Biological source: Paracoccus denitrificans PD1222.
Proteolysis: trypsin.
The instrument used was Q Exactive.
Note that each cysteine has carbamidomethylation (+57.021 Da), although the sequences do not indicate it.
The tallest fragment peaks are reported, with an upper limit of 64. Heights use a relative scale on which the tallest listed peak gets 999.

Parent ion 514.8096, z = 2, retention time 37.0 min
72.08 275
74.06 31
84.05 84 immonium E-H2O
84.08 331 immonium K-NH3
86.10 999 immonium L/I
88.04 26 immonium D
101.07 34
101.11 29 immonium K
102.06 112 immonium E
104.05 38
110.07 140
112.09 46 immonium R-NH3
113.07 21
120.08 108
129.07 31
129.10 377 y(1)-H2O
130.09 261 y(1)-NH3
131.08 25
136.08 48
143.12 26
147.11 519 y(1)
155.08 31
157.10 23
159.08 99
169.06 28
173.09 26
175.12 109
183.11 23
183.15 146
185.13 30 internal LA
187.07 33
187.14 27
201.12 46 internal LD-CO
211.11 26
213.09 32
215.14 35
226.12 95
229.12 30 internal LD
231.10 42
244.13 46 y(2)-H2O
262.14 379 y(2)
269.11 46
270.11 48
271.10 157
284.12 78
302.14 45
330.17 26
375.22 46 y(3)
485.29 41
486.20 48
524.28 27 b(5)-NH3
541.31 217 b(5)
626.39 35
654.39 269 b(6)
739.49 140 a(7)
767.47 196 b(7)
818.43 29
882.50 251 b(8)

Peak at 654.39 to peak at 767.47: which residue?
Subtraction gives 113.08, which matches the residue mass of leucine or isoleucine (L/I) (113.08).

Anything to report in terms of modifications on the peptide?
None.

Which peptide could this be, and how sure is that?
#1 RLAAELLDK (98%)

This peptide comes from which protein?
Uncharacterized protein (Pden_1301, A1B1L2), residues 215 to 223.

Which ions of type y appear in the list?
y1, y2 and y3.